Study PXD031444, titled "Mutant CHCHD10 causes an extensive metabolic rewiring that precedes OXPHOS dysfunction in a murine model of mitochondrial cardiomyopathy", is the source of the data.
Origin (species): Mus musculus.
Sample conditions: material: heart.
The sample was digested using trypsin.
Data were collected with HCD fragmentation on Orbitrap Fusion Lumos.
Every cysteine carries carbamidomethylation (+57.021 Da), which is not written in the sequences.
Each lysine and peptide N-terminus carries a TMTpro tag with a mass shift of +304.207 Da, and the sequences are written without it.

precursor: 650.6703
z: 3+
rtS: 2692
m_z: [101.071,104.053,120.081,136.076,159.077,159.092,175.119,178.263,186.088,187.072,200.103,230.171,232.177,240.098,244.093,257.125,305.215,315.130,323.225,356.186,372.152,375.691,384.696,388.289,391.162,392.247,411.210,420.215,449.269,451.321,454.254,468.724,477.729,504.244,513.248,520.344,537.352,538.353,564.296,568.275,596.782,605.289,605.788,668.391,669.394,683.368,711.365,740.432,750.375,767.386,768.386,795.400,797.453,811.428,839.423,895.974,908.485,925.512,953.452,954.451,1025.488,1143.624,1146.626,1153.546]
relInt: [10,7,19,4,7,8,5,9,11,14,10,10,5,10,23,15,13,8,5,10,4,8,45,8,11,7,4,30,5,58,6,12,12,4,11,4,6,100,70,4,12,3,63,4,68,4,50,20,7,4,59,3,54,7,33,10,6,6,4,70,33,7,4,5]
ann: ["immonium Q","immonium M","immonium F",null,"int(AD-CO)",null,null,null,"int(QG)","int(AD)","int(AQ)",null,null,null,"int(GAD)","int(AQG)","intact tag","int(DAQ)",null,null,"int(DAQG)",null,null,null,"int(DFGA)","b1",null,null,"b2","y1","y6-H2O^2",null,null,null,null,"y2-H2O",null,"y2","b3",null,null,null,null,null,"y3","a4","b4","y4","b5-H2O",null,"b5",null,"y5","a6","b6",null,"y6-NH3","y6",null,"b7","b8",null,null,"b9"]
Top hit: SGDFGADAQGAMSK
Chance of being right: 0.99
Elemental formula: C70[13C]14H134N18[15N]4O28S; Bond coverage: 13 of 13; Protein match: Myoglobin (Mb, P04247); Location: 121-134; Specificity: one end was not made by the enzyme; Order taken from the database: none